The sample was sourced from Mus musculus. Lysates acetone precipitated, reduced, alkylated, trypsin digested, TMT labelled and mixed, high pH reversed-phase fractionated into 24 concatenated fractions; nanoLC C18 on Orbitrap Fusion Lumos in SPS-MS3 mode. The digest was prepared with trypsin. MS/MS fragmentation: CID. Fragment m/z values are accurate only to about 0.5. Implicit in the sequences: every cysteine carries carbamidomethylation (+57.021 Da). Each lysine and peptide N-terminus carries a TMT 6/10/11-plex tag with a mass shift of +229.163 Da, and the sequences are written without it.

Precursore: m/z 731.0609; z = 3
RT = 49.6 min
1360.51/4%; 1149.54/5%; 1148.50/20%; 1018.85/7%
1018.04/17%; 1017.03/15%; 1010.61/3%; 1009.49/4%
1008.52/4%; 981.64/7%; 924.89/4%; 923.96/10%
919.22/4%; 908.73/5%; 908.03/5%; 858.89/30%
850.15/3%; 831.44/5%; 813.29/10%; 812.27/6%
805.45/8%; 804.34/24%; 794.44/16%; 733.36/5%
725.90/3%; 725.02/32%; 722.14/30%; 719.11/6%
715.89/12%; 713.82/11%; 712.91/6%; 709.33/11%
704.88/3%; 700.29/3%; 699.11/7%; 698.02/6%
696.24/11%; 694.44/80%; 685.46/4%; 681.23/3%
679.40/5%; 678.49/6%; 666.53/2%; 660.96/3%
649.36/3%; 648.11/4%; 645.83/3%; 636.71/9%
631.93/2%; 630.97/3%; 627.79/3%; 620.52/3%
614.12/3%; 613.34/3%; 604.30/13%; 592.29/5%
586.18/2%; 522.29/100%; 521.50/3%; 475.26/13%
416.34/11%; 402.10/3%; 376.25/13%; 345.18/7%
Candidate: DKEPDTQDAEEVK (prob. 0.99)
Modifications: only the fixed ones
Calculated monoisotopic mass: 2190.1624 Da
Error: -0.7 ppm
Explained intensity: 61%
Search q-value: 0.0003
Protein: Kinesin heavy chain isoform 5A (Kif5a, P33175)
Residues: 684-696
Protein's organism: Mus musculus
Residues the ladder does not order: K2-E3, P4-D5, T6-Q7
Fragment matches:
1360.51/4% y10; 1149.54/5% y8 M+1; 1148.50/20% y8; 1018.85/7% none
1018.04/17% none; 1017.03/15% none; 1010.61/3% none; 1009.49/4% none
1008.52/4% none; 981.64/7% none; 924.89/4% none; 923.96/10% y12++
919.22/4% none; 908.73/5% none; 908.03/5% none; 858.89/30% b11++
850.15/3% none; 831.44/5% b3; 813.29/10% none; 812.27/6% none
805.45/8% y5 M+1; 804.34/24% y5; 794.44/16% b10++; 733.36/5% y4
725.90/3% none; 725.02/32% precursor-H2O+++; 722.14/30% none; 719.11/6% none
715.89/12% none; 713.82/11% none; 712.91/6% none; 709.33/11% none
704.88/3% none; 700.29/3% none; 699.11/7% none; 698.02/6% none
696.24/11% none; 694.44/80% b8++; 685.46/4% none; 681.23/3% none
679.40/5% none; 678.49/6% none; 666.53/2% none; 660.96/3% none
649.36/3% none; 648.11/4% none; 645.83/3% none; 636.71/9% b7++
631.93/2% none; 630.97/3% none; 627.79/3% b7-H2O++; 620.52/3% none
614.12/3% none; 613.34/3% none; 604.30/13% y3; 592.29/5% none
586.18/2% none; 522.29/100% b5++; 521.50/3% none; 475.26/13% y2
416.34/11% b3++; 402.10/3% none; 376.25/13% y1; 345.18/7% b1